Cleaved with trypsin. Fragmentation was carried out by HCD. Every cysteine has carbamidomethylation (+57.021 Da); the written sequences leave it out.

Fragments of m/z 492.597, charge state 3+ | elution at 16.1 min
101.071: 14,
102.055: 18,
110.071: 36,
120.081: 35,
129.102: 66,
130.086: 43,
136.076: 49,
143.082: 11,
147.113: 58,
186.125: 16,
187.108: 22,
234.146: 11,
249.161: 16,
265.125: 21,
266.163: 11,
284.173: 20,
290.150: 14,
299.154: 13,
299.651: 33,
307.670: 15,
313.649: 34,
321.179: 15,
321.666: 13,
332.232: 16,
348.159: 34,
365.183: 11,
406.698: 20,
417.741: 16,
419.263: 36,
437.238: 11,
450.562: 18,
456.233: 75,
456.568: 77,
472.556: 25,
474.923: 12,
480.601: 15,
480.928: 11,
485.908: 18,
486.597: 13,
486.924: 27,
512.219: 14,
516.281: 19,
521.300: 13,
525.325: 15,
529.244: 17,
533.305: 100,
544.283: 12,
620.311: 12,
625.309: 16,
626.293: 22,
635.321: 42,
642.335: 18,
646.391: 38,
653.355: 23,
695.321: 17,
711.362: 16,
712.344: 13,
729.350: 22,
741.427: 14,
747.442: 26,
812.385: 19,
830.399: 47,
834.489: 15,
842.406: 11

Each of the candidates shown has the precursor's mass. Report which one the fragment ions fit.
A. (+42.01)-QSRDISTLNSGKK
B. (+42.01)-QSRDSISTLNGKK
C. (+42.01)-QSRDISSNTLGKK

A - (+42.01)-QSRDISTLNSGKK.

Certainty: 0.99
Identified fragments: 147.113 is y1 | 332.232 is y3 | 419.263 is y4 | 533.305 is y5 | 646.391 is y6 | 747.442 is y7 | 834.489 is y8 | 417.741 is y8^2 | 653.355 is y12^2 | 529.244 is b4 | 265.125 is b4^2 | 642.335 is b5 | 321.666 is b5^2 | 729.350 is b6 | 365.183 is b6^2 | 830.399 is b7 | 129.102 is y1-H2O | 130.086 is y1-NH3 | 516.281 is y5-NH3 | 512.219 is b4-NH3 | 625.309 is b5-NH3 | 712.344 is b6-NH3 | 812.385 is b7-H2O | 406.698 is b7-H2O^2 | 143.082 is a1 | 486.597 is precursor-H2O^3 | 486.924 is precursor-NH3^3 | 101.071 is imm Q